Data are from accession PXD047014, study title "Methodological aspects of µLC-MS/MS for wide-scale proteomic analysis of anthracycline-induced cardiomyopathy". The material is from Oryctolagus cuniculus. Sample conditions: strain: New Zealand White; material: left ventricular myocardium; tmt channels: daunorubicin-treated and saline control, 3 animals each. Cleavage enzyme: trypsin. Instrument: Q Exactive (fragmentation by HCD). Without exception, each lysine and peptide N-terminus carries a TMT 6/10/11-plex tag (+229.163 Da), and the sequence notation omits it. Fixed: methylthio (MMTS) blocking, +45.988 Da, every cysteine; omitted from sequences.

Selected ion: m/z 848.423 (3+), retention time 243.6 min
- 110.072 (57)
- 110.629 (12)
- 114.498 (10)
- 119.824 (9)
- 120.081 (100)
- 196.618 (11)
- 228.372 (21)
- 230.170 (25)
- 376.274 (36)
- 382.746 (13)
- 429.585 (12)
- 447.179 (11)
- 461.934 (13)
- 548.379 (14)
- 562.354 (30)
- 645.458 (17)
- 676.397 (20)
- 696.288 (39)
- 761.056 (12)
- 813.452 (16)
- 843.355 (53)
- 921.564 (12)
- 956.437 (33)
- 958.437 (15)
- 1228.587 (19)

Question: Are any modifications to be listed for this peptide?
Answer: No, nothing to report.

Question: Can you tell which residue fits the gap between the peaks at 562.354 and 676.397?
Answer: Gap of 114.043 observed, consistent with residue mass 114.043 for asparagine (N).

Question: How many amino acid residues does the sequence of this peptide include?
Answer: 17 residues.

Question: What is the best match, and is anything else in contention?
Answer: SECTFLFLVGQDDHNWK
Probability correct: 99%
Not ruled out: -

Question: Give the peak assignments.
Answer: 376.274 [y1], 562.354 [y2], 676.397 [y3], 813.452 [y4], 1228.587 [y8], 696.288 [b4], 843.355 [b5], 956.437 [b6], 110.072 [immonium H], 120.081 [immonium F], 230.170 [cleaved tag]